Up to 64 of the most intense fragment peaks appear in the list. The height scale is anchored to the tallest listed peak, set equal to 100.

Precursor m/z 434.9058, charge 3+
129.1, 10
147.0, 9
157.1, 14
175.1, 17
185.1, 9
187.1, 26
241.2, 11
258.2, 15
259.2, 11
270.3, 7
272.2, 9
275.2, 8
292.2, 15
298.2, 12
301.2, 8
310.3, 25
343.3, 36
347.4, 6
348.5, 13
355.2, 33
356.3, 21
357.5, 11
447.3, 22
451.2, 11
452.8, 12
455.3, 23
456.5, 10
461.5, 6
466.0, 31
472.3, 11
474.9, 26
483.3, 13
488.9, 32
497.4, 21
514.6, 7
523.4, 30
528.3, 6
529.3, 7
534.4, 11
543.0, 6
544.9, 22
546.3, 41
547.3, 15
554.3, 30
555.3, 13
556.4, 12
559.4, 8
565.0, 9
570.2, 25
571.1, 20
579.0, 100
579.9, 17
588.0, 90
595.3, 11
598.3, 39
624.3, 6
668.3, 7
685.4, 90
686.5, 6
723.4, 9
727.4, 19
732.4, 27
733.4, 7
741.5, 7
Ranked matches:
* KEDVVK(+58.01)VHYK (moderate, 75%)
* something unlisted (very weak, 25%)
Measured neutral mass: 1301.696 Da
Annotated peaks:
129.1  y1-H2O
147.0  y1
187.1  b3^2+
241.2  b2-NH3
258.2  b2
310.3  y2
447.3  y3
455.3  b4-NH3
466.0  y7^2+
472.3  b4
497.4  b8^2+
523.4  y8^2+
528.3  y4-H2O
529.3  y4-NH3
546.3  y4
547.3  y4 isotope
579.0  b9^2+
588.0  y9^2+
732.4  y5
733.4  y5 isotope

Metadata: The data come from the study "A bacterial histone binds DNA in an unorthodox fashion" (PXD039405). The study tests whether the histone-fold protein Bd0055 is an abundant chromatin component in the predatory bacterium Bdellovibrio bacteriovorus. Label-free proteomics was done on whole cell extracts of attack-phase cells and on sucrose-gradient fractions (soluble top fraction versus nucleoid fraction) to measure protein abundance and nucleoid enrichment. This deposit holds whole cell extract runs and top-fraction runs, each in duplicate. Proteins were digested with trypsin. The spectra were recorded with CID fragmentation. Fragment masses are of low resolution, good to about 0.5 m/z.